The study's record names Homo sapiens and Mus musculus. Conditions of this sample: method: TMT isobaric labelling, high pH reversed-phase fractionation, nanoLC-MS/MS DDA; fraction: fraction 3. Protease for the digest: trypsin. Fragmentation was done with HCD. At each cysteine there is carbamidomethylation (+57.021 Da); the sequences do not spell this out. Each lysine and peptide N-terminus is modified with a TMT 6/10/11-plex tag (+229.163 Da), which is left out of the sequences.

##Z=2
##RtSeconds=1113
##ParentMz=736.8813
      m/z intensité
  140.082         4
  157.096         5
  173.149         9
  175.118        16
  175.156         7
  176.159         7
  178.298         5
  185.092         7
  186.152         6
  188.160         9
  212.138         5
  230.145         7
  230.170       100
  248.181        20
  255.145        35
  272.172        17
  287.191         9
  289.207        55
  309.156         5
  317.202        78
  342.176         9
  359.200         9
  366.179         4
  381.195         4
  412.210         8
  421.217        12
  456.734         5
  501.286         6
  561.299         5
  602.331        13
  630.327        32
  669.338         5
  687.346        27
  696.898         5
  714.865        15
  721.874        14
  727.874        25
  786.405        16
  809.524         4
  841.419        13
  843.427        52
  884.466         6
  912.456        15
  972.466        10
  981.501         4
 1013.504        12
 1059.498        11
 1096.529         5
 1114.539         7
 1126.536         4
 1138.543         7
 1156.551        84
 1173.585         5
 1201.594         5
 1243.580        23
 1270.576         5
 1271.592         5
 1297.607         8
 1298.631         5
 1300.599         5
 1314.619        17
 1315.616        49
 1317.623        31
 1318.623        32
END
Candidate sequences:
1. SPSEGPGATTSPR - 99%
Modified residues: only the fixed ones | Formula: C58[13C]4H102N17[15N]O23 | Precursor error: +0.7 ppm | Share of listed intensity explained: 67% | Cleavages seen: 11 of 12 | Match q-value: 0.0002
Assigned peaks: 157.10 [PS-CO internal], 175.12 [y1], 185.09 [PS internal], 230.17 [cleaved tag], 255.15 [y2-NH3], 272.17 [y2], 289.21 [a1], 317.20 [b1], 342.18 [y3-NH3], 359.20 [y3], 501.29 [b3], 561.30 [y5], 602.33 [a4], 630.33 [b4], 669.34 [b5-H2O], 687.35 [b5], 727.87 [parent-H2O++], 786.41 [y8], 841.42 [b7], 843.43 [y9], 884.47 [a8], 912.46 [b8], 972.47 [y10], 1013.50 [b9], 1059.50 [y11], 1096.53 [b10-H2O], 1114.54 [b10], 1138.54 [y12-H2O], 1156.55 [y12], 1173.59 [a11], 1201.59 [b11], 1298.63 [b12]